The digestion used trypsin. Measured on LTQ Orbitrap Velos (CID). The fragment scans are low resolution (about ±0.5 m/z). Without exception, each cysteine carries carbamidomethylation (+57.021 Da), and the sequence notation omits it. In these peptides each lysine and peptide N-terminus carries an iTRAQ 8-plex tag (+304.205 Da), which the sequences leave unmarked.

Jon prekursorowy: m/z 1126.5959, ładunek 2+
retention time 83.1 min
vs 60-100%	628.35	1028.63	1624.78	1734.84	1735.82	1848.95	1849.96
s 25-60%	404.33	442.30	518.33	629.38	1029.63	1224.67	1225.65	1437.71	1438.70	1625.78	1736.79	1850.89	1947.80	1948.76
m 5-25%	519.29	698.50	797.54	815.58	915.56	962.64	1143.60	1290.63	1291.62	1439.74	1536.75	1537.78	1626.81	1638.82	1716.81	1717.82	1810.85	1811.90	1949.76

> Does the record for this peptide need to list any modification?
No, there is none to report.

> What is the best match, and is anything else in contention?
VNPTVFFDITADGEPLGR
Est. probability: 99%
Also possible: none close

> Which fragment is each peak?
  404.33 b1
  442.30 y4
  518.33 b2
  519.29 b2 iso1
  628.35 y6
  629.38 y6 iso1
  698.50 b4-H2O
  797.54 b5-H2O
  815.58 b5
  915.56 y9
  962.64 b6
  1028.63 y10
  1029.63 y10 iso1
  1143.60 y11
  1224.67 b8
  1225.65 b8 iso1
  1290.63 y12
  1291.62 y12 iso1
  1437.71 y13
  1438.70 b10
  1439.74 b10 iso1
  1536.75 y14
  1537.78 y14 iso1
  1624.78 b12
  1625.78 b12 iso1
  1716.81 y16-H2O
  1734.84 y16
  1735.82 y16 iso1
  1810.85 b14
  1811.90 b14 iso1
  1848.95 y17
  1849.96 y17 iso1

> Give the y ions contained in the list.
y4, y6, y9, y10, y11, y12, y13, y14, y16 and y17.

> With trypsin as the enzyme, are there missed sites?
No site was missed.